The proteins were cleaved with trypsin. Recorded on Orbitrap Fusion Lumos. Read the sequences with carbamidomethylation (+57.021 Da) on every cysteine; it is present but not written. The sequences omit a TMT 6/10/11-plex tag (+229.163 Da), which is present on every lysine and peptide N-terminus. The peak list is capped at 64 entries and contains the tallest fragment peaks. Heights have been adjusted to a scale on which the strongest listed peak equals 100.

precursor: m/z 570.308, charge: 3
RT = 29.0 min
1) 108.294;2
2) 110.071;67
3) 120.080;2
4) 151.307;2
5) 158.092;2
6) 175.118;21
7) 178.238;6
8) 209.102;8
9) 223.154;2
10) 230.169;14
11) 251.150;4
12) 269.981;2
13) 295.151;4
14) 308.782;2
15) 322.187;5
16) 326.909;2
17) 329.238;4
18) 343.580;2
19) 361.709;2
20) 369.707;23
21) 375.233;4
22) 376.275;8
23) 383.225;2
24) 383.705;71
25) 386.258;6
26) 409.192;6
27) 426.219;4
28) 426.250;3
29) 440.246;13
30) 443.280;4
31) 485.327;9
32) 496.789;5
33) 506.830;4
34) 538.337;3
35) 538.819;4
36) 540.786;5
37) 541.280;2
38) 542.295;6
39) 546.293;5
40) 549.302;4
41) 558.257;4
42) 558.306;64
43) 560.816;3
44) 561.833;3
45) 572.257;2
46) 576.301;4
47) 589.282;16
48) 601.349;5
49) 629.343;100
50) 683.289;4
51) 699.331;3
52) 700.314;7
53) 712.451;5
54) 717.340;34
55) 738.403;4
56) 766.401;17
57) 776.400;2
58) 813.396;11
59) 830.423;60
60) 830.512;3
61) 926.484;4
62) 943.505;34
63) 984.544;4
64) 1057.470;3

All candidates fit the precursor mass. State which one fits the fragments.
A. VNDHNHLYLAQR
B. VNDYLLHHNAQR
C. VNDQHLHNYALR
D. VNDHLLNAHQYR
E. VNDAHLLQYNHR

The answer is E, VNDAHLLQYNHR.

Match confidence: confident
Ion assignments:
- 110.071: Imm-H
- 158.092: y1-NH3
- 175.118: y1
- 209.102: int(AH)
- 223.154: int(HL-CO)
- 230.169: tag ion
- 251.150: int(HL)
- 322.187: int(AHL)
- 329.238: b1
- 383.705: b5^2
- 409.192: y3-NH3
- 426.219: y3
- 426.250: b2-NH3
- 440.246: b6^2
- 443.280: b2
- 496.789: b7^2
- 540.786: y8^2
- 541.280: b3-NH3
- 558.306: b3
- 560.816: b8^2
- 572.257: y4-NH3
- 576.301: y9^2
- 589.282: y4
- 601.349: a4
- 629.343: b4
- 700.314: y5-NH3
- 717.340: y5
- 738.403: a5
- 766.401: b5
- 813.396: y6-NH3
- 830.423: y6
- 926.484: y7-NH3
- 943.505: y7